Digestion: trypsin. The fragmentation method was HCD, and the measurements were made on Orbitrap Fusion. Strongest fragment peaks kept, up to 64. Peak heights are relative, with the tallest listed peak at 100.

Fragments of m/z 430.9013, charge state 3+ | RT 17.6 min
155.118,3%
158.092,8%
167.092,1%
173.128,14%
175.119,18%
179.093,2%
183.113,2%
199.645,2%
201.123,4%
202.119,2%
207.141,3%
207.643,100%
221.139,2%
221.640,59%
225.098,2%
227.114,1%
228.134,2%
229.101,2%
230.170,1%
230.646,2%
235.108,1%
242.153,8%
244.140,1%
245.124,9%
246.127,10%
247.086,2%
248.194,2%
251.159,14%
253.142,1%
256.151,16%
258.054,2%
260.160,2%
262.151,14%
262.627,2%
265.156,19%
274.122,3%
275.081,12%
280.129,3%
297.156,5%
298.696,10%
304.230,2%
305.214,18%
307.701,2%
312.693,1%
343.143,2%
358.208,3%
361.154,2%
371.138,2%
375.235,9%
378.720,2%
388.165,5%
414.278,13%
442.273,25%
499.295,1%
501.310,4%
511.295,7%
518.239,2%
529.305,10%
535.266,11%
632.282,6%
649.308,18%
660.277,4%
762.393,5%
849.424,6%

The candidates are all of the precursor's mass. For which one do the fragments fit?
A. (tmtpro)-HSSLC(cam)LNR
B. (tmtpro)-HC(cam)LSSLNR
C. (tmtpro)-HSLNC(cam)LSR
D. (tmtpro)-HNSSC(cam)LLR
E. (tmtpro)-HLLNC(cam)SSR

(C)
Compare the matched b and y ions: 7 for A, 4 for B, 12 for C, 4 for D and 5 for E.

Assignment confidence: 99%
Identified fragments: 158.092 = y1-NH3, 173.128 = internal SL-CO, 175.119 = y1, 183.113 = internal SL-H2O, 201.123 = internal SL, 221.640 = b1++, 228.134 = internal LN, 244.140 = y2-H2O, 245.124 = y2-NH3, 246.127 = internal C(cam)L-CO, 247.086 = internal NC(cam)-CO, 256.151 = b2-H2O++, 262.151 = y2, 265.156 = b2++, 274.122 = internal C(cam)L, 275.081 = internal NC(cam), 305.214 = intact tag, 312.693 = b3-H2O++, 343.143 = internal C(cam)LS-H2O, 358.208 = y3-NH3, 361.154 = internal C(cam)LS, 375.235 = y3, 378.720 = b4++, 388.165 = internal LNC(cam), 414.278 = a1, 442.273 = b1, 501.310 = a2, 511.295 = b2-H2O, 518.239 = y4-NH3, 529.305 = b2, 535.266 = y4, 632.282 = y5-NH3, 649.308 = y5, 762.393 = y6, 849.424 = y7